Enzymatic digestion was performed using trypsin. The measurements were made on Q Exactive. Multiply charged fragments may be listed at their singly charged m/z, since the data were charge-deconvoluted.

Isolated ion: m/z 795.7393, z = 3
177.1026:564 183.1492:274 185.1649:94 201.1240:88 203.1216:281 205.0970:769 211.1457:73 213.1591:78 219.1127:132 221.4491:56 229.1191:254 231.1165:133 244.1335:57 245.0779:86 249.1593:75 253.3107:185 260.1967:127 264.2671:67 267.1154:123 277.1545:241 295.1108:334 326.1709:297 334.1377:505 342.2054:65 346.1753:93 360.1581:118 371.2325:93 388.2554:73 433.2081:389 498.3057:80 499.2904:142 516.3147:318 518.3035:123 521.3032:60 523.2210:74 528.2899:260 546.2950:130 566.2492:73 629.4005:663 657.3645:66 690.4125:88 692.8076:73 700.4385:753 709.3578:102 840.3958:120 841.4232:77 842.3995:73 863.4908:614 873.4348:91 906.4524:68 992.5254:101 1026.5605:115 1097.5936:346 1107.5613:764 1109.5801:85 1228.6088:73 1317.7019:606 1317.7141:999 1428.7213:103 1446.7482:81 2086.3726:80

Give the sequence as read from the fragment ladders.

The neutral mass is 2384.196 Da for the 3+ precursor at m/z 795.7393.

y ladder from the C-terminus, baseline water + proton = 19.018:
y2 260.1967: +241.1789 = tentatively K + L/I, order unknown
y3 388.2554: +128.0587 = Q
y4 516.3147: +128.0593 = Q
y5 629.4005: +113.0858 = L/I
y6 700.4385: +71.0380 = A
y7 863.4908: +163.0523 = Y
y8 992.5254: +129.0346 = E
y9 1107.5613: +115.0359 = D
y11 1317.7019: +210.1406 = tentatively L/I + P, order unknown
y12 1446.7482: +129.0463 = E
Step from the final y ion to the whole peptide (MH+): 938.46 = an open gap

b series, reading in from the N-terminus, initial value a proton (1.007):
b2 205.0970: +204.0897 = tentatively F + G, order unknown
b3 334.1377: +129.0407 = E
b4 433.2081: +99.0704 = V
b5 546.2950: +113.0869 = L/I
b6 709.3578: +163.0628 = Y
b7 840.3958: +131.0380 = M

From b 840.3958, y 1446.7482 and the neutral mass: 99.07 = V

So far the sequence reads [gap 204.0897]EVLYMVE[gap 210.1406]DEYALQQ[gap 241.1789], with masses in place of the unread parts. L stands for leucine or isoleucine, which have the same mass.

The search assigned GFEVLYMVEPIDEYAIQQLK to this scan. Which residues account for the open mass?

204.0897 Da is GF, whose residues add up to 204.090.
210.1406 Da is PI, whose residues add up to 210.137.
241.1789 Da is LK, whose residues add up to 241.179.
Peptide mass: 2384.197 Da (calculated).

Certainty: near certain, 99%
Fragment annotation: {"a2+": 177.10, "internal PI-CO": 183.15, "internal VL-CO": 185.16, "internal EV-CO": 201.12, "internal MV-CO": 203.12, "b2+": 205.10, "internal PI": 211.15, "internal VL": 213.16, "internal EV": 229.12, "internal MV": 231.12, "internal DE": 245.08, "internal LY-CO": 249.16, "y2+": 260.20, "internal YM-CO": 267.12, "internal LY": 277.15, "internal YM": 295.11, "internal VEP": 326.17, "b3+": 334.14, "y6-NH3++": 342.21, "internal MVE": 360.16, "y3-NH3+": 371.23, "y3+": 388.26, "b4+": 433.21, "y4-H2O+": 498.31, "y4-NH3+": 499.29, "y4+": 516.31, "internal YMVE": 523.22, "b5-H2O+": 528.29, "b5+": 546.30, "y5+": 629.40, "y6+": 700.44, "b6+": 709.36, "b7+": 840.40, "y7+": 863.49, "y8+": 992.53, "y9+": 1107.56, "y11+": 1317.70, "y12-H2O+": 1428.72, "y12+": 1446.75}